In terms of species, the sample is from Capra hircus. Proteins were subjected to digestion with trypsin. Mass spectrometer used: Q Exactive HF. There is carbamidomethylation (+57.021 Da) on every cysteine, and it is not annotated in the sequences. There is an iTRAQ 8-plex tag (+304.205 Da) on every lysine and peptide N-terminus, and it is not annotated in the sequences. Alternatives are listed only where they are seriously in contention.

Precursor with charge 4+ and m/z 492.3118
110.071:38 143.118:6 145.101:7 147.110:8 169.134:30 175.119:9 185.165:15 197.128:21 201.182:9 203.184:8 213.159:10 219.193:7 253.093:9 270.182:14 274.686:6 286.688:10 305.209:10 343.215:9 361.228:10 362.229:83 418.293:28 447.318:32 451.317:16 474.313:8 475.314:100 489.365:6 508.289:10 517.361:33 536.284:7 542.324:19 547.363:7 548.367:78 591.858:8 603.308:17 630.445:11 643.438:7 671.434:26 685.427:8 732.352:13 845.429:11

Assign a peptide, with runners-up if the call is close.
GIPVLVGLLDHPK (confidence 99%)

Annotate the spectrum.
b2 (475.314) | b1 (362.229) | y2 (548.367) | imm H (110.071) | a2 (447.318) | int(PV-CO) (169.134) | b4 (671.434) | int(PV) (197.128) | y7^2 (542.324) | y1 (451.317) | int(VL-CO) (185.165) | int(LVG) (270.182) | whole tag (305.209) | int(VL) (213.159) | y3^2 (343.215) | int(DH) (253.093) | y3 (685.427) | y8^2 (591.858) | a4 (643.438) | y2^2 (274.686)

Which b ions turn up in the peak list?
b1, b2 and b4.

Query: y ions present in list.
y1, y2, y3, y7 and y8.

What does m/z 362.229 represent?
At m/z 362.229 the ion is b1, which denotes the first residue (G), charge 1+.

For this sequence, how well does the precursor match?
Theoretical m/z = 492.3132, thus error = -2.8 ppm.